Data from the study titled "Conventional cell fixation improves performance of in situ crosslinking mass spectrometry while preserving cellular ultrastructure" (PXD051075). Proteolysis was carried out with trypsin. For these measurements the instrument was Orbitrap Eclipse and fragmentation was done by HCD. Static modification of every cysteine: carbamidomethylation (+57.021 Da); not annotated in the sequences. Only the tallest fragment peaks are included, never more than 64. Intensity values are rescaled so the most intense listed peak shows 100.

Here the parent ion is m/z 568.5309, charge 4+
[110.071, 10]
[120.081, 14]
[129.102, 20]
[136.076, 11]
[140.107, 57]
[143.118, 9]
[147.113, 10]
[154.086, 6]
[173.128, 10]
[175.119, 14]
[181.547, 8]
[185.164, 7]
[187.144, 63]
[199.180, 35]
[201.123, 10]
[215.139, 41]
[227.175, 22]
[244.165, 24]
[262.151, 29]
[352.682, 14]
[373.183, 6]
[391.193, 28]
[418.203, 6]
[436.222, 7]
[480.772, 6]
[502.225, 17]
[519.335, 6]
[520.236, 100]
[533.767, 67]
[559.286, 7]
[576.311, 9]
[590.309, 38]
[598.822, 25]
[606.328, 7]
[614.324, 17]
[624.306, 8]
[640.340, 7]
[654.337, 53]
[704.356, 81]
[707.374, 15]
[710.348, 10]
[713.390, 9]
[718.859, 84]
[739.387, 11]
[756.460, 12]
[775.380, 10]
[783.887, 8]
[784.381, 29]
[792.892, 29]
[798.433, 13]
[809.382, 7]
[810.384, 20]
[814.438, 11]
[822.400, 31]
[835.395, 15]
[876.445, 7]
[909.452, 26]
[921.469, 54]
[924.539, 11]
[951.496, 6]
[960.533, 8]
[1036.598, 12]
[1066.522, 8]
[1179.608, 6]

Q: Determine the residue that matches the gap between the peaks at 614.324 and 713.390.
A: Difference 99.066, in line with valine (V) (residue mass 99.068).

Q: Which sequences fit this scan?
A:
1. LRGTADVTHDLQEMK[+56.0262]EESR (good)

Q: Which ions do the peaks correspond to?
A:
175.119	y1+
262.151	y2+
391.193	y3+
520.236	y4+
704.356	y5+
352.682	y5++
835.395	y6+
418.203	y6++
614.324	b6+
713.390	b7+
814.438	b8+
951.496	b9+
1066.522	b10+
533.767	b10++
1179.608	b11+
590.309	b11++
654.337	b12++
718.859	b13++
784.381	b14++
876.445	b15++
373.183	y3-H2O+
502.225	y4-H2O+
710.348	b13-NH3++
775.380	b14-H2O++
173.128	VT-CO internal
201.123	VT internal
110.071	immonium H

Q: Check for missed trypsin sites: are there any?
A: The sequence shows 1: after R2.